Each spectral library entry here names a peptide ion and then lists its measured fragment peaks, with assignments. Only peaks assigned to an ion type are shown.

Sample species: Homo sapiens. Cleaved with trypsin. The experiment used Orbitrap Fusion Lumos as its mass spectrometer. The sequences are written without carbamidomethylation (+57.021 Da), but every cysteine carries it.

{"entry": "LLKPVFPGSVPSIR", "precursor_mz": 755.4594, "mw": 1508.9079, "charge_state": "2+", "peakList": [[169.133, 0.05, "PV-CO internal"], [175.119, 0.10, "y1"], [197.128, 0.05, "PV internal"], [199.180, 0.09, "a2"], [227.175, 0.05, "b2"], [288.205, 0.05, "y2"], [472.289, 0.09, "y4"], [642.378, 0.16, "y12^2"], [812.461, 0.37, "y8"], [959.522, 0.13, "y9"], [1058.596, 0.06, "y10"], [1155.650, 1.00, "y11"]]}
Probability correct: 99%

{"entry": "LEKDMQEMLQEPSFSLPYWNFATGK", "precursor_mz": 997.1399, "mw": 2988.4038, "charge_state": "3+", "peakList": [[204.134, 0.08, "y2"], [215.138, 0.08, "a2"], [243.133, 0.09, "b2"], [447.202, 0.08, "PYW internal"], [523.287, 0.12, "y5"], [708.318, 0.09, "PYWNF internal"], [874.396, 0.11, "b7"], [986.470, 0.12, "y8"], [1005.438, 0.14, "b8"], [1083.527, 1.00, "y9"], [1118.521, 0.10, "b9"], [1246.578, 0.11, "b10"], [1283.639, 0.11, "y11"], [1375.622, 0.15, "b11"], [1614.799, 0.14, "y14"]]}
Probability correct: 99%

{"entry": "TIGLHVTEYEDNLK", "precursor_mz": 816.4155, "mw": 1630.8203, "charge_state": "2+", "peakList": [[136.075, 0.11, "Imm-Y"], [147.112, 0.29, "y1"], [187.144, 0.81, "a2"], [209.139, 0.17, "HV-CO internal"], [215.139, 0.28, "b2"], [237.134, 0.23, "HV internal"], [260.197, 0.19, "y2"], [272.160, 0.55, "b3"], [308.172, 0.29, "GLH internal"], [374.239, 0.25, "y3"], [407.239, 0.13, "GLHV internal"], [489.267, 0.18, "y4"], [494.309, 0.25, "a5"], [504.293, 0.11, "b5-H2O"], [522.302, 0.37, "b5"], [593.377, 0.12, "a6"], [618.308, 0.11, "y5"], [621.372, 0.30, "b6"], [624.299, 0.38, "y10^2"], [709.351, 0.19, "y12^2"], [781.372, 0.21, "y6"], [851.460, 0.20, "b8"], [910.413, 0.15, "y7"], [1011.461, 1.00, "y8"], [1014.521, 0.15, "b9"], [1110.528, 0.69, "y9"], [1143.562, 0.12, "b10"], [1247.585, 0.44, "y10"], [1258.591, 0.25, "b11"], [1372.633, 0.26, "b12"], [1417.686, 0.19, "y12"]]}
Probability correct: 99%

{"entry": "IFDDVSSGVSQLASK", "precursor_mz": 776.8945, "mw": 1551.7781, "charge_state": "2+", "peakList": [[147.112, 0.12, "y1"], [216.097, 0.05, "SQ internal"], [233.164, 0.67, "a2"], [234.144, 0.13, "y2"], [261.159, 0.24, "b2"], [263.104, 0.06, "FD internal"], [305.181, 0.17, "y3"], [330.129, 0.09, "DDV internal"], [331.162, 0.05, "VSSG internal"], [376.186, 0.12, "b3"], [378.129, 0.43, "FDD internal"], [418.267, 0.15, "y4"], [477.196, 0.12, "FDDV internal"], [491.214, 0.29, "b4"], [546.323, 0.07, "y5"], [633.357, 0.30, "y6"], [732.425, 0.05, "y7"], [789.446, 0.24, "y8"], [876.478, 0.37, "y9"], [945.500, 0.10, "y10-H2O"], [963.510, 1.00, "y10"], [1062.573, 0.18, "y11"], [1177.608, 0.17, "y12"], [1274.613, 0.07, "y13-H2O"], [1292.633, 0.46, "y13"], [1439.700, 0.08, "y14"]]}
Probability correct: 99%

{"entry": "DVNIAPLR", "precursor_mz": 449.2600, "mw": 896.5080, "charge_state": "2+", "peakList": [[169.097, 0.12, "AP internal"], [175.119, 0.15, "y1"], [187.107, 1.00, "a2"], [215.103, 0.19, "b2"], [329.146, 0.21, "b3"], [368.229, 0.10, "y3-NH3"], [385.255, 0.23, "y3"], [456.293, 0.79, "y4"], [569.379, 0.23, "y5"], [666.394, 0.12, "y6-NH3"], [683.420, 0.67, "y6"]]}
Probability correct: 99%